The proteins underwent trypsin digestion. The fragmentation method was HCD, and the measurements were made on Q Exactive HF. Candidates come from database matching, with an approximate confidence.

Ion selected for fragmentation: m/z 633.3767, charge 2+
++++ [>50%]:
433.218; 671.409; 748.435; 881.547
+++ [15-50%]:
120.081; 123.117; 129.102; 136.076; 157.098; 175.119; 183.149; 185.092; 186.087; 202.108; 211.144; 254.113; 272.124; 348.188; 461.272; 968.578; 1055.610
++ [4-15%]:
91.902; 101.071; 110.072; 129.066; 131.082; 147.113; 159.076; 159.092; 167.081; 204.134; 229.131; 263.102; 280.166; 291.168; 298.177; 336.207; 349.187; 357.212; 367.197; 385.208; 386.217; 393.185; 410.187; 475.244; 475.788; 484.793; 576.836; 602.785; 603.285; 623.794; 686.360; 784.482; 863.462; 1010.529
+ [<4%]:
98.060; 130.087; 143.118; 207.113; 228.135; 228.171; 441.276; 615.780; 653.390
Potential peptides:
1) LPSSPLPIIGSGK, probability 99%
Modified residues: none; Error: -0.2 ppm; Share of listed intensity explained: 45%; Backbone bonds with an ion: 10 of 12; Order not fixed by the main ion series: P5-L6, P7-I8
Ions assigned: 129.102 y(1)-H2O; 130.087 y(1)-NH3; 147.113 y(1); 183.149 a(2); 204.134 y(2); 211.144 b(2); 254.113 int. PSS-H2O; 272.124 int. PSS; 280.166 b(3)-H2O; 291.168 y(3); 298.177 b(3); 336.207 y(7)++; 348.188 y(4); 357.212 a(4); 367.197 b(4)-H2O; 385.208 b(4); 441.276 y(9)++; 461.272 y(5); 475.788 y(10)-H2O++; 484.793 y(10)++; 576.836 y(12)++; 671.409 y(7); 881.547 y(9); 968.578 y(10); 1055.610 y(11)